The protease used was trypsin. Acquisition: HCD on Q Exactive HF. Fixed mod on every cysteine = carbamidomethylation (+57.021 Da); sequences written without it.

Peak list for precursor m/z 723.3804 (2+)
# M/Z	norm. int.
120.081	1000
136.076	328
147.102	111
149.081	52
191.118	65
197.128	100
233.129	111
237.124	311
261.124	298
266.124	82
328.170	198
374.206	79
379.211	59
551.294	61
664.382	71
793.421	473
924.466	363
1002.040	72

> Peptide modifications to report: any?
No reportable modification.

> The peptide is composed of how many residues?
Length: 14 residues.

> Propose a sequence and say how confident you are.
GAHLTALEMLTAFA
Match confidence: 0.99

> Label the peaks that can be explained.
  237.124 y2
  266.124 b3
  379.211 b4
  551.294 b6
  664.382 b7
  793.421 b8
  924.466 b9
  120.081 immonium F

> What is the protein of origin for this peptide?
Large ribosomal subunit protein mL53 (MRPL53, Q96EL3), residues 78 to 91.

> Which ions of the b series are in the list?
b3, b4, b6, b7, b8 and b9.

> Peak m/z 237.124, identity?
Ion y2 is the peak at m/z 237.124: the last 2 residues (FA), charge 1+.